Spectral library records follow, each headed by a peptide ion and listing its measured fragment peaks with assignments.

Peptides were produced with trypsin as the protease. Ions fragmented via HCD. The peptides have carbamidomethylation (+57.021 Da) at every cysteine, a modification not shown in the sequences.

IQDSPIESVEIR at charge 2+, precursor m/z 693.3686
101.072 7 immonium Q
104.053 11
120.081 42
129.102 10
136.076 23
141.103 7
147.113 10
171.114 6
175.119 21 y1
183.113 12
183.150 11
184.072 8
200.139 8
201.123 6
202.082 10
211.108 13
216.098 6
216.412 7
216.439 6
219.149 31
226.083 6
228.135 49
230.077 30
234.123 9
244.093 22
247.144 17
249.159 9
262.118 13
267.116 22
284.089 6
288.203 15 y2
295.111 6
301.114 9
313.116 8 internal QDS-H2O
331.124 14 internal QDS
340.148 8 b3-NH3
357.177 20 b3
361.188 11
377.206 7
399.188 6
410.138 27
416.143 6
420.229 6
427.176 6
444.210 6 b4
471.767 14 y8++
603.347 18 y5
652.332 13
719.369 18
732.390 20 y6
751.401 11
763.378 25
845.473 10 y7
862.446 10
879.399 29
898.471 11
942.526 100 y8
969.507 8
1026.467 21
1029.559 35 y9
1084.534 8
1090.558 8
1140.514 26
1158.599 23
Reliability: firm

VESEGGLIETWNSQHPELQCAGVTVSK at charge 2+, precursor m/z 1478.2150
126.055 5
129.102 7 y1-H2O
138.055 10
143.181 5
147.113 6 y1
164.241 7
164.297 11
164.352 10
201.123 6 a2
204.087 11
216.969 30
229.118 7 b2
234.145 29 y2
316.150 5 b3
333.213 16 y3
426.198 8
434.261 70 y4
444.207 5
533.330 12 y5
539.282 8
555.240 11
557.291 5
559.237 9 b6
573.251 10
590.350 34 y6
627.297 6
644.320 16
654.311 10 b7-H2O
661.389 17 y7
668.323 6
672.319 31 b7
686.338 12
767.394 9 b8-H2O
785.401 17 b8
821.423 22 y8
855.400 8
914.449 16 b9
932.453 7 y9-NH3
949.479 16 y9
997.480 10 b10-H2O
1015.494 8 b10
1021.495 11 y18++
1062.557 16 y10
1086.005 8 y19++
1142.548 9 y20++
1183.531 5 b21++
1191.610 6 y11
1256.111 9 y23++
1288.656 100 y12
1364.171 11 y25++
1364.652 15
1425.718 23 y13
1469.202 17 precursor-H2O++
1553.753 6 y14
1623.760 8 y15-NH3
1639.746 8
1640.791 16 y15
1667.775 29 b15
1754.857 13 y16
1756.826 5
1940.908 7 y17
2006.952 5 b18
2041.968 10 y18
2171.996 7
Reliability: firm

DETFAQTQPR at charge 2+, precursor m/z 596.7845
102.056 7 immonium E
104.053 9
115.087 7
120.081 13 immonium F
128.107 10
129.102 100
130.087 6
136.076 7
143.082 7
145.097 8
147.113 13
157.097 39
159.093 5
171.077 16
173.093 11
173.129 23
175.119 17 y1
181.061 9
183.113 24
199.071 5
200.140 13
201.124 12
204.135 7
213.088 5
216.238 6
217.082 27 a2
217.125 29
217.147 6
219.080 31
221.127 16
245.077 33 b2
247.075 12
249.123 6
254.150 18
261.091 6
272.125 55
272.172 17 y2
274.188 6
303.395 6
327.167 6 internal TQP
328.113 17 b3-H2O
346.125 9 b3
375.236 13
400.235 5 y3
447.187 5
501.278 15 y4
604.307 6
608.272 10
629.335 16 y5
661.327 56
700.375 35 y6
721.357 11
772.368 8
790.371 43
847.443 22 y7
848.460 6
850.398 7
857.437 7
921.411 28
922.427 11
928.478 9
948.488 11 y8
992.472 11
1036.433 37
Reliability: firm

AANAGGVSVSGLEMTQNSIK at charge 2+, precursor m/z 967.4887
101.072 9 immonium Q
129.103 10 y1-H2O
136.076 10
143.082 15 b2
147.113 18 y1
158.093 11 internal AN-CO
169.098 9
175.120 21
186.088 27 internal AN
187.072 20
200.140 14
216.455 26
216.479 31
228.135 10
257.125 79 b3
284.125 27
285.123 10
285.157 9 internal AGGV
297.120 10
300.131 16 internal NAGG
300.164 18
311.172 11
326.145 12
328.160 32 b4
347.228 16 y3
354.141 21
355.163 10
361.220 13
382.213 9
397.186 13
425.180 28 b6-NH3
442.202 20 b6
453.208 20
461.271 23 y4
484.163 22
496.253 32
513.281 17 a7
524.247 58 b7-NH3
541.271 21 b7
557.342 29
589.336 17 y5
593.272 12
610.292 20 b8-H2O
611.286 17 b8-NH3
628.309 10 b8
690.378 31 y6
692.347 10
758.420 24
821.421 24 y7
911.463 13
950.464 43 y8
1000.545 10
1120.570 55 y10
1160.571 20
1207.600 100 y11
1250.638 27
1306.669 25 y12
1376.682 11 y13-NH3
1393.701 76 y13
1492.756 9 y14
1549.818 17 y15
1550.780 10
1606.820 26 y16
1607.799 17
Reliability: firm

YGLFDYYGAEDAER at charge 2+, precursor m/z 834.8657
101.071 9 internal GA-CO
102.055 9 immonium E
120.081 53 immonium F
129.066 9 internal GA
129.102 18
130.086 8
136.076 100 immonium Y
138.055 7
143.118 11 internal GL-CO
147.113 18
159.092 13
169.098 7
171.113 13 internal GL
173.093 8
173.129 7
175.119 39 y1
181.097 7
185.165 13
193.097 9 a2
197.128 8
199.180 8
201.123 18
202.083 12
213.160 8
216.098 9
221.092 57 b2
228.135 8
229.118 9
232.140 10
233.093 8
233.165 10 internal LF-CO
235.108 8 internal FD-CO
240.098 12 internal GAE-H2O
244.129 26
258.109 14 internal GAE
261.159 10 internal LF
263.103 8 internal FD
289.154 8
290.113 7
299.137 7
303.408 18
334.176 39 b3
339.170 8
357.177 9
375.199 24 y3
376.189 11 internal LFD
381.122 12
453.252 7
490.230 15 y4
596.271 7 b5
606.293 9
619.269 9 y5
714.311 9
747.326 65 y7
817.505 8
910.391 62 y8
974.559 16
975.573 28
1073.456 41 y9
1088.649 9
1178.546 14
1188.483 43 y10
1189.459 22
1335.556 26 y11
Reliability: firm

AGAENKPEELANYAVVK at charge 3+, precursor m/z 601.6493
101.072 25 a2
102.055 14 immonium E
110.071 18
120.081 100
129.066 29 b2
129.103 49 y1-H2O
130.086 14 y1-NH3
136.076 38 immonium Y
143.118 24
147.113 28 y1
155.082 20
157.134 11
169.098 11
171.113 21
173.129 12 y3++
175.119 33
185.128 13
185.165 61
186.087 13
186.124 11
187.144 12
195.090 11
200.103 12 b3
200.139 23
201.088 11
201.123 16
212.104 15
213.160 31
214.119 11
215.139 11
226.119 16
228.098 10
228.135 21
230.114 10
233.165 39
242.151 23
243.111 13
246.181 15 y2
260.197 13
261.160 10
284.196 16
308.171 21
356.162 16
401.214 15
466.229 13
494.747 17
674.367 11
693.395 12 y6
701.399 22
718.347 15
745.440 30
762.356 13
764.436 16 y7
819.397 29
832.437 17
843.470 17
855.414 10
903.478 11
918.472 12
956.436 10
960.517 18
988.479 27
990.501 14
1232.651 15 y11
Reliability: firm